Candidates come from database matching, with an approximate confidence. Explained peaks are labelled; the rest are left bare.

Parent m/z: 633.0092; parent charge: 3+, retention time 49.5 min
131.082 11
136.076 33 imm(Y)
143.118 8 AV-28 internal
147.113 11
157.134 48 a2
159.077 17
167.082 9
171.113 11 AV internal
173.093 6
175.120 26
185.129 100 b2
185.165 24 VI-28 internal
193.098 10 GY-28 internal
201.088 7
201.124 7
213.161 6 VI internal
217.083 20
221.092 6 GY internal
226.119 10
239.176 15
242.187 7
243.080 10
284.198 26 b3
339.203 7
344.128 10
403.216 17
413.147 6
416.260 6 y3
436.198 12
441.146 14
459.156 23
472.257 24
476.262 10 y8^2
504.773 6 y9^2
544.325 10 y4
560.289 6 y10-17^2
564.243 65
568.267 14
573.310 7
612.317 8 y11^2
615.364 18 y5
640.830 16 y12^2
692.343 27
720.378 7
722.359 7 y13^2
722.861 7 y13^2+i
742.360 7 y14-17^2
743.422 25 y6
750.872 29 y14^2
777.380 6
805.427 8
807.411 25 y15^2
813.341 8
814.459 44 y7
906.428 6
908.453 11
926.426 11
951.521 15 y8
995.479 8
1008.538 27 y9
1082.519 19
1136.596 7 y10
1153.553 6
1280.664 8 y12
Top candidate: IAVIGYGSQGHAQAQNLR[+14.0157]
Chance of being right: 35%
Other possibilities: something else (65%)

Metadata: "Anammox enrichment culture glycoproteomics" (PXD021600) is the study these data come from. Species listed for the study: Candidatus Kuenenia stuttgartensis and Candidatus Brocadia sapporoensis. Conditions of this sample: material: enrichment culture biomass. The proteins were cleaved with trypsin. Setup: Q Exactive, HCD.